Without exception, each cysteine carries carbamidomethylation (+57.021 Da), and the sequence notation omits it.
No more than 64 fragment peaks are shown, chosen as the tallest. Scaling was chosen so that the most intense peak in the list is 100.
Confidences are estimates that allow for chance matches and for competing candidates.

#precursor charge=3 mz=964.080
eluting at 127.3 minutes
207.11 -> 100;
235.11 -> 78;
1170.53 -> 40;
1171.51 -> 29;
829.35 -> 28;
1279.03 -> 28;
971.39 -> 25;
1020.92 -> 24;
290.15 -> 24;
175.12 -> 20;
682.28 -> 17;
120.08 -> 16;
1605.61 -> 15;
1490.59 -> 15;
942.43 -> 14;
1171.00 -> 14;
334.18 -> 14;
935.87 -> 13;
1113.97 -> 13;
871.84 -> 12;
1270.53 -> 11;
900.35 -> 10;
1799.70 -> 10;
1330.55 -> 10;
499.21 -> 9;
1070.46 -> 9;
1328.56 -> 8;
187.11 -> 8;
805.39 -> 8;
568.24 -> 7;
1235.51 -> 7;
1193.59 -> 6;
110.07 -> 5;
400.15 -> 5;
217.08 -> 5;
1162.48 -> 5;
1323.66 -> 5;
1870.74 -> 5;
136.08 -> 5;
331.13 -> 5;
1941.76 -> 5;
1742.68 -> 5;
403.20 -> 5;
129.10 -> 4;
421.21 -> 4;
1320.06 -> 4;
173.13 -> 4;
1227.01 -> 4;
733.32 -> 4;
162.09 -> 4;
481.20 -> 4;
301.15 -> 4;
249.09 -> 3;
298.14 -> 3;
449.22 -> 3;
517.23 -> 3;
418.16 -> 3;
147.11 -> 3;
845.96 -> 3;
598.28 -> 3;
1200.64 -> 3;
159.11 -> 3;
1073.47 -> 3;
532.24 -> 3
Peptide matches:
1. SFVSENSVVAAGHDCCPMLFNYDDR (0.99)
Elemental formula: C122H180N34O42S3; Intensity explained: 86%; Source protein: Actin-related protein 2/3 complex subunit 1A (ARPC1A, Q92747); Residues: 253-277; Organism: Homo sapiens
Matched peaks:
ion	m/z
immonium H	110.07
immonium F	120.08
immonium Y	136.08
VS-CO internal	159.11
y1	175.12
VS internal	187.11
a2	207.11
SE internal	217.08
b2	235.11
y2	290.15
NSV internal	301.15
SEN internal	331.13
b3	334.18
b4-H2O	403.20
SENS internal	418.16
b4	421.21
b5-H2O	532.24
y4	568.24
y5	682.28
b7-H2O	733.32
y6	829.35
y13²⁺	871.84
y14²⁺	900.35
y15²⁺	935.87
y7	942.43
y16²⁺	971.39
y17²⁺	1020.92
y18²⁺	1070.46
y8	1073.47
y19²⁺	1113.97
y20-NH3²⁺	1162.48
y9	1170.53
y20²⁺	1171.00
y21-NH3²⁺	1227.01
y21²⁺	1235.51
y22-NH3²⁺	1270.53
y22²⁺	1279.03
y23-NH3²⁺	1320.06
y23²⁺	1328.56
y10	1330.55
y11	1490.59
y12	1605.61
y13	1742.68
y14	1799.70
y15	1870.74
y16	1941.76

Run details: Source organism: Homo sapiens. The data were collected using HCD fragmentation.